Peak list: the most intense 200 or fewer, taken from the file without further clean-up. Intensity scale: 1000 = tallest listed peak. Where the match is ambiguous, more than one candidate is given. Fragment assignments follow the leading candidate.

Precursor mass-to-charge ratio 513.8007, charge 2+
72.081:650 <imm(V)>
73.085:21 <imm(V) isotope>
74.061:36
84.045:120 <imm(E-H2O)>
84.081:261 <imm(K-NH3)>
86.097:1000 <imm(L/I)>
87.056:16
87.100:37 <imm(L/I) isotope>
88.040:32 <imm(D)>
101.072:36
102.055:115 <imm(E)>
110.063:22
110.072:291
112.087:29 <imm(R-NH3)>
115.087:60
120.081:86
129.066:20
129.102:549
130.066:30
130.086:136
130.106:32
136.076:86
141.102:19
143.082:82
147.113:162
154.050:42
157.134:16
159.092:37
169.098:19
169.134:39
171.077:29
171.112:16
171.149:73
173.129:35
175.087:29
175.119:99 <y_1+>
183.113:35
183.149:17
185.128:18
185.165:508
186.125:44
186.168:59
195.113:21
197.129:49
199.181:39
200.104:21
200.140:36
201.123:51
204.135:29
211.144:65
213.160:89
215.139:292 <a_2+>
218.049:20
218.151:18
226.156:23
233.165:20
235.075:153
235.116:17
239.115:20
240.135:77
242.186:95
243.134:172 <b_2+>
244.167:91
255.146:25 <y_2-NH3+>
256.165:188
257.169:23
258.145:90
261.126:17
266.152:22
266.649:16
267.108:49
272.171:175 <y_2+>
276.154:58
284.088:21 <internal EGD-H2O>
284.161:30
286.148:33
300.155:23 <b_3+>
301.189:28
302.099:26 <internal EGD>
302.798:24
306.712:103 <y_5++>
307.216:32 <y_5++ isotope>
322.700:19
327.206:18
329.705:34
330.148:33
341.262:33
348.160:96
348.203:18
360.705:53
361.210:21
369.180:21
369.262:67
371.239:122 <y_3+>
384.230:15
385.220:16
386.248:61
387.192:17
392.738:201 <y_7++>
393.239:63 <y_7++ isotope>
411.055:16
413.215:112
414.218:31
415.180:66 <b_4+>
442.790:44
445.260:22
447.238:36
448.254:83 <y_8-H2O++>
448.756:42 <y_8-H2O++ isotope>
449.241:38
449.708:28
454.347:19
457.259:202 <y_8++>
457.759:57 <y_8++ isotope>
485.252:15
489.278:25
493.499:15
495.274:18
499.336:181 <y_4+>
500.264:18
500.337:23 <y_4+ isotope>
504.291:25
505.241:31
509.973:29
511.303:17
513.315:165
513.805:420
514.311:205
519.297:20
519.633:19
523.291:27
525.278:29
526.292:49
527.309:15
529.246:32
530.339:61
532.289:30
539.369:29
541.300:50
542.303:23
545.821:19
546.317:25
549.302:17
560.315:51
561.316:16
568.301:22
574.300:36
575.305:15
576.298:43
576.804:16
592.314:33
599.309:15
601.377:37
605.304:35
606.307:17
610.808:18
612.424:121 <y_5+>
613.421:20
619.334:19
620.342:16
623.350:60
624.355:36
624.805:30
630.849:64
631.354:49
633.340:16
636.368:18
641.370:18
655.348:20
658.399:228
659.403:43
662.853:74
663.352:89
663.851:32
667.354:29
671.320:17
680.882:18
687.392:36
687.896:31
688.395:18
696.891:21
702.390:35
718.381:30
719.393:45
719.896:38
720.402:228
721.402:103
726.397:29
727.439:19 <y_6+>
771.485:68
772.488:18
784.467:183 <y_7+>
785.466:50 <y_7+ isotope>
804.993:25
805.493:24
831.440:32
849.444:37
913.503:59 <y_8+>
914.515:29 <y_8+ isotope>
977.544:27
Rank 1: LEGDIKVPR
Reliability: 0.99
Also possible: nothing close
PTMs: none; Elemental formula: C45H79N13O14; Theoretical neutral mass: 1025.5869 Da; Intensity explained: 36%; Cleavages seen: 8 of 8; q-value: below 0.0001; Species: Mus musculus; Residues the ladder does not order: none
Probably mixed in: VLSM(+15.99)LKEPPLHEK (3+, m/z 512.95): y_1+ 147.113, b_2+ 213.160, y_2+ 276.154, y_3+ 413.215, y_5+ 623.350, y_6+ 720.402, y_7+ 849.444, y_8+ 977.544

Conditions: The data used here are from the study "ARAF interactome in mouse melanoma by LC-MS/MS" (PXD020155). Organism of origin: Mus musculus. The sample: strain: NRAS-mutated mouse melanoma cells; material: cultured melanoma cells; medium: HAM F-12 with 10% fetal bovine serum; extract: anti-ARAF immunoprecipitation, on-bead tryptic digest. The sample was digested using trypsin. Peptides were fragmented with HCD and the spectra were recorded on Q Exactive HF-X.